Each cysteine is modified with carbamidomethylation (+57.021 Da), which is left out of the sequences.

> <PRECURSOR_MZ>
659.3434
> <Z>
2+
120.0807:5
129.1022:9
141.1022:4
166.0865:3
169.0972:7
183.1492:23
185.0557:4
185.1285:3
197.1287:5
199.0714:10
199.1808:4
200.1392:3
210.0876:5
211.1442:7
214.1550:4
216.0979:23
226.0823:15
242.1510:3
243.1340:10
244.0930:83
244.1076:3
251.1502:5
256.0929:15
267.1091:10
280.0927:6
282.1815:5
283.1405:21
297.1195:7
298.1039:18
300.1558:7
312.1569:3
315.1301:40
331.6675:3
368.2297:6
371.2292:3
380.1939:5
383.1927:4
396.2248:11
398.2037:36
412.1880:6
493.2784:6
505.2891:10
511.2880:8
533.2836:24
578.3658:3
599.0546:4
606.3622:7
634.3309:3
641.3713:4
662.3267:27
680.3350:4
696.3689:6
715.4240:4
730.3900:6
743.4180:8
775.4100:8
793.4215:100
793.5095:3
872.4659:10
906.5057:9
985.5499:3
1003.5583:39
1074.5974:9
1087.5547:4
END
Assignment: NEAPLPGQIHEL (prob. 99%)
Modifications: none; Precursor mass error: -0.2 ppm; Protein match: RNA helicase (ddx-17, Q9XUW5); Taxon: Caenorhabditis elegans; Measured neutral mass: 1316.672 Da
Peaks accounted for: y7 = 793.4215; b2 = 244.0930; b3 = 315.1301; y9 = 1003.5583; y3 = 398.2037; PGQIHE internal = 662.3267; PGQIH internal = 533.2836; a2 = 216.0979; PL-28 internal = 183.1492; PGQ internal = 283.1405; b3-17 = 298.1039; b2-18 = 226.0823; LPGQ internal = 396.2248; HE internal = 267.1091; y2-18 = 243.1340; y8 = 906.5057; y10 = 1074.5974; y7-18 = 775.4100; y4 = 511.2880; AP internal = 169.0972; PL internal = 211.1442; PLPGQI internal = 606.3622; b3-18 = 297.1195; b4 = 412.1880; y4-18 = 493.2784; y6 = 696.3689; y3-18 = 380.1939; APL internal = 282.1815; IH internal = 251.1502; QI-28 internal = 214.1550; AP-28 internal = 141.1022; y9-18 = 985.5499; QI internal = 242.1510

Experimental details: Organism(s): Caenorhabditis elegans. Conditions of this sample: strain: syp-4::ha(ie29); gfp::cosa-1(meIs8); genotype: HA-tagged SYP-4, GFP-tagged COSA-1; material: meiotic nuclei from germline; time: young adult (48 hours after L1); medium: peptone-enriched nematode growth medium with E. coli OP50; treatment: bait: anti-HA antibody (SYP-4::HA); extract: anti-HA immunoprecipitation, in-gel digestion. For digestion, chymotrypsin was used.